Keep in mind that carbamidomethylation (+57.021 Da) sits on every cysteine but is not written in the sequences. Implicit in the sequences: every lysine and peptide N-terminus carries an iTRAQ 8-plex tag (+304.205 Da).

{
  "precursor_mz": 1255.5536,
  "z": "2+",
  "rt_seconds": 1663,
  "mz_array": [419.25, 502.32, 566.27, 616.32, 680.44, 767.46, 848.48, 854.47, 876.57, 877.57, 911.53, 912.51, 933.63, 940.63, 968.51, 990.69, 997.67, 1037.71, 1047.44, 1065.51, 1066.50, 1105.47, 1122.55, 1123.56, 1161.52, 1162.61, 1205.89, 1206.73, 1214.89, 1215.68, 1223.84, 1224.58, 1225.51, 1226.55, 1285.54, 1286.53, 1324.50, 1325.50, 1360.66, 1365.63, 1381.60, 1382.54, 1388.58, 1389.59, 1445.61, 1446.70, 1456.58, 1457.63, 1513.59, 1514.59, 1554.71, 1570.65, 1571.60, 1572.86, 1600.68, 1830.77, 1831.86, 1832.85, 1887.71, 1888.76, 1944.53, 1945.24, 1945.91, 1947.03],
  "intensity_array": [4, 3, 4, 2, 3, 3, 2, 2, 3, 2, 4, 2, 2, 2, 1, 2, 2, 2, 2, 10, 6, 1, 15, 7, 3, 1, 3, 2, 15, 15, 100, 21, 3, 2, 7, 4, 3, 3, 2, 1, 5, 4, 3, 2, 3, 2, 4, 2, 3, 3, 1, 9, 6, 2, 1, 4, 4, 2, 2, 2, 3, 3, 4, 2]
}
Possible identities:
1. NM(+15.99)GGPYGGGNYGPGGSGGSGGYGGR | 99%
Formula: C97[13C]7H152N33[15N]O37S
Mass error: -2.3 ppm
Intensity explained: 36%
Cleavages seen: 11 of 24
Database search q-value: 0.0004
Protein match: Heterogeneous nuclear ribonucleoproteins A2/B1 (Hnrnpa2b1, A7VJC2)
Residues: 326-350
Neutral mass: 2509.093 Da
Identified fragments: 419.25 -> b1 | 680.44 -> b4 | 767.46 -> y9 | 854.47 -> y10 | 911.53 -> y11 | 1047.44 -> y13-H2O | 1065.51 -> y13 | 1066.50 -> y13 iso1 | 1105.47 -> y14-NH3 | 1122.55 -> y14 | 1123.56 -> y14 iso1 | 1225.51 -> b10 | 1226.55 -> b10 iso1 | 1285.54 -> y15 | 1286.53 -> y15 iso1 | 1360.66 -> a11 | 1381.60 -> y16-H2O | 1388.58 -> b11 | 1389.59 -> b11 iso1 | 1445.61 -> b12 | 1446.70 -> b12 iso1 | 1456.58 -> y17 | 1457.63 -> y17 iso1 | 1513.59 -> y18 | 1514.59 -> y18 iso1 | 1570.65 -> y19 | 1571.60 -> y19 iso1 | 1830.77 -> y21 | 1831.86 -> y21 iso1

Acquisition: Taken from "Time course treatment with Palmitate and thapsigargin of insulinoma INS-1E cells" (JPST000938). The sample is from Rattus rattus. Recorded for this sample: material: INS-1E insulinoma cells; strain: INS-1E. The digesting enzyme was trypsin. How were the spectra acquired? On LTQ Orbitrap Velos, using CID. MS2 resolution: low (0.5 m/z tolerance).